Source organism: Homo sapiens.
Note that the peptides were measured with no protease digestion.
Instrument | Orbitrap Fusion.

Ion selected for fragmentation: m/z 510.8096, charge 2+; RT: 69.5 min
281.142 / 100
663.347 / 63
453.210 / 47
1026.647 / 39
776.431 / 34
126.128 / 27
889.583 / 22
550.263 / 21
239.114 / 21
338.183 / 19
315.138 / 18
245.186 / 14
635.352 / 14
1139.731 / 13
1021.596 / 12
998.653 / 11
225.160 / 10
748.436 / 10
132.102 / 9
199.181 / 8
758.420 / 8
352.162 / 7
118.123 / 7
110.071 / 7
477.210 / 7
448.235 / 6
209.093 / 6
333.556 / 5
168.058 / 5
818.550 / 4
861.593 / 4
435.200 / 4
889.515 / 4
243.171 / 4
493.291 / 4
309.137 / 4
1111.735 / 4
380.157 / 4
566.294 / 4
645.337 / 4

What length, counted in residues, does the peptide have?
9 amino acid residues.

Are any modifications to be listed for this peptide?
Nope.

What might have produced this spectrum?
{"THVDPILLI": "firm"}

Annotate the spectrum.
imm. H 110.071
y1 132.102
b2 239.114
y2 245.186
b3 338.183
internal-HVD 352.162
b4-H2O 435.200
b4 453.210
b5 550.263
a6 635.352
b6-H2O 645.337
b6 663.347
a7 748.436
b7-H2O 758.420
b7 776.431
b8 889.515